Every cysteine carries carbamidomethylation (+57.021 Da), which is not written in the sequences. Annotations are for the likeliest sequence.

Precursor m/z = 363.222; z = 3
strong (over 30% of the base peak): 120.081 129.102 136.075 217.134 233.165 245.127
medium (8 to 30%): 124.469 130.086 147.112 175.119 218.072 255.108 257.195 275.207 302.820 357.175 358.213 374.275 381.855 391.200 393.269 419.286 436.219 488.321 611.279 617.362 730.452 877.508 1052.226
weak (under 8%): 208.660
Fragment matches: 147.112 y1, 275.207 y2, 374.275 y3, 488.321 y4, 617.362 y5, 730.452 y6, 877.508 y7, 358.213 b3, 129.102 y1-18, 130.086 y1-17, 257.195 y2-18, 357.175 internal IEN, 120.081 imm. F
Rank 1: IPFIENVKK (0.99)
PTMs: none
Formula: C52H86N12O13
Calculated mass: 1086.6437 Da
Intensity explained: 52%
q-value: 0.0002
Source protein: Protein HflC (hflC, B4F269)
Residues the ladder does not order: I1-P2

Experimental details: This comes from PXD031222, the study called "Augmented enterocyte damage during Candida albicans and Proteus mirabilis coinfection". Organisms in this study: Candida albicans and Proteus mirabilis HI4320. Cleavage enzyme: trypsin. The peptides were measured on Q Exactive HF.